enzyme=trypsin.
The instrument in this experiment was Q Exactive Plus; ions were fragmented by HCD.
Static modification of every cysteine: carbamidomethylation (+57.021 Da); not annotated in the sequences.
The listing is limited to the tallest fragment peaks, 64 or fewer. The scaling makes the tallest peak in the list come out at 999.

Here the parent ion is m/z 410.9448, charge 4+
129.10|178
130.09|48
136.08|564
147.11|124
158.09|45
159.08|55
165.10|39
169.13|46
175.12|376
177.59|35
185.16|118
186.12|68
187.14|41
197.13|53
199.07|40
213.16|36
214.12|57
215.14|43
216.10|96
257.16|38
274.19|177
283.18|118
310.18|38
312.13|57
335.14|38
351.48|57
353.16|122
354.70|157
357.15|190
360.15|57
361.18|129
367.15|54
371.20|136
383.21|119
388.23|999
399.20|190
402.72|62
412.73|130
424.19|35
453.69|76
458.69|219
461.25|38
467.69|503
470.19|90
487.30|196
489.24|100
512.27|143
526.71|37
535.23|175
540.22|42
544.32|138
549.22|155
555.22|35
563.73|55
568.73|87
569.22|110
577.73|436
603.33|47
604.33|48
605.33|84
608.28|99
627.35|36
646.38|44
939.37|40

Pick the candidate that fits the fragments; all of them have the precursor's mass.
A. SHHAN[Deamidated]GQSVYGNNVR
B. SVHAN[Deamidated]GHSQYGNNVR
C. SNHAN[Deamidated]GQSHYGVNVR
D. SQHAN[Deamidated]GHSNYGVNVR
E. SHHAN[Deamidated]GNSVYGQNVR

D

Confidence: fairly confident
Peaks accounted for:
175.12  y1
274.19  y2
388.23  y3
487.30  y4
544.32  y5
216.10  b2
353.16  b3
424.19  b4
367.15  b7++
467.69  b9++
312.13  b9+++
549.22  b10++
577.73  b11++
158.09  y1-NH3
257.16  y2-NH3
371.20  y3-NH3
199.07  b2-NH3
335.14  b3-H2O
458.69  b9-H2O++
540.22  b10-H2O++
568.73  b11-H2O++
569.22  b11-NH3++
186.12  internal VN-CO
214.12  internal VN
136.08  imm. Y